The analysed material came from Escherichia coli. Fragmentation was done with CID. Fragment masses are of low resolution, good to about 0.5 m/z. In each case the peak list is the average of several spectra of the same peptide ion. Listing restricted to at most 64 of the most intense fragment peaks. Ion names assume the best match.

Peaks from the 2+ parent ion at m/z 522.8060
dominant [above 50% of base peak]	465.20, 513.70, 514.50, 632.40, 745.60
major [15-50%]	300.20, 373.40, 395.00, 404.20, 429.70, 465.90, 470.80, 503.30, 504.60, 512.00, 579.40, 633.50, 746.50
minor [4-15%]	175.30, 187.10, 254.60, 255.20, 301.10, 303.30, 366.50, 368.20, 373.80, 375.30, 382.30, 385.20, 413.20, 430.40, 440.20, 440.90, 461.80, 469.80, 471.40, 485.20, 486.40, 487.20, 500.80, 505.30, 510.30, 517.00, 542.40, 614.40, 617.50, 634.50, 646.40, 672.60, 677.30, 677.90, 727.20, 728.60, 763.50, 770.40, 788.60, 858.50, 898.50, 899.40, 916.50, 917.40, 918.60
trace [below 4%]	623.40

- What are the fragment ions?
  187.10 is b2; 300.20 is b3; 303.30 is y2; 373.40 is y6²⁺; 404.20 is y3; 413.20 is b4; 429.70 is y7²⁺; 465.20 is y8²⁺; 503.30 is y4; 513.70 is precursor-H2O²⁺; 542.40 is b5; 614.40 is y5-H2O; 623.40 is b6-H2O; 632.40 is y5; 633.50 is y5 iso1; 745.60 is y6; 746.50 is y6 iso1; 858.50 is y7; 898.50 is b8; 899.40 is b8 iso1

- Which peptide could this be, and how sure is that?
  DALLEVTRK
Chance of being right: 99%

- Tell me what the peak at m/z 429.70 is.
  Assignment for m/z 429.70: y7²⁺, i.e. the last 7 residues (LLEVTRK), charge 2+.

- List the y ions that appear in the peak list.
  y2, y3, y4, y5, y6, y7 and y8.